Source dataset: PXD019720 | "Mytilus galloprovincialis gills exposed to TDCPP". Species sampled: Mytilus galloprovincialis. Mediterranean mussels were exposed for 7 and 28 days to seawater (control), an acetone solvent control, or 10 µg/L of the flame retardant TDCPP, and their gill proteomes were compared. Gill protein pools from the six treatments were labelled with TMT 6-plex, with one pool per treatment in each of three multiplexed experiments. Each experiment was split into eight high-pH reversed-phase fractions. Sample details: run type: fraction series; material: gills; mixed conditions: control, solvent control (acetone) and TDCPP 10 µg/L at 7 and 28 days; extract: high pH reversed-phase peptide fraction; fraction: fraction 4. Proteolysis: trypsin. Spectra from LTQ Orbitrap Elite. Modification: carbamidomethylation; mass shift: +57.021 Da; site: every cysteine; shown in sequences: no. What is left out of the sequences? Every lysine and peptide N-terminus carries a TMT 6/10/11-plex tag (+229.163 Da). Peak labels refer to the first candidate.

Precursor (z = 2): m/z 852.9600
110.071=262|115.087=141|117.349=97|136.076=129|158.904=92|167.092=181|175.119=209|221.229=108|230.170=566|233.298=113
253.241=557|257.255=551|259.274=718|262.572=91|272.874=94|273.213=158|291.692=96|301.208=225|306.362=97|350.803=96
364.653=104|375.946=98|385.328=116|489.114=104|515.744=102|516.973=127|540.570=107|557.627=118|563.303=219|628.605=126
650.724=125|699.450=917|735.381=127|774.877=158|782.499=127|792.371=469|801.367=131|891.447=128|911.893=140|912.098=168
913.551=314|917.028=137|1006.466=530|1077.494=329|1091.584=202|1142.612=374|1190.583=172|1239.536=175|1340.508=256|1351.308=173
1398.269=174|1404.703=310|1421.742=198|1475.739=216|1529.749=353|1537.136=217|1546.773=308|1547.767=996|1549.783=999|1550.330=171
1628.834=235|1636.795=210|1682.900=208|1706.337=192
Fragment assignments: y6 (699.450); intact tag (230.170); b7 (1006.466); b5 (792.371); y10 (1142.612); b8 (1077.494); y8 (913.551); y12 (1404.703); b1 (301.208); b3 (563.303); y1 (175.119); b9 (1190.583); a1 (273.213); b6 (891.447)
Peptide matches:
#1 AFDNDVDAILQVR [99%]
PTMs: only the fixed ones
Elemental formula: C72[13C]4H122N19[15N]O24
Precursor mass error: +0.5 ppm
Bond coverage: 8 of 12
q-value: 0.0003
Protein match: Propionyl-CoA carboxylase beta chain, mitochondrial (MGAL_10B075948, A0A8B6EPF5)
Location: 57-69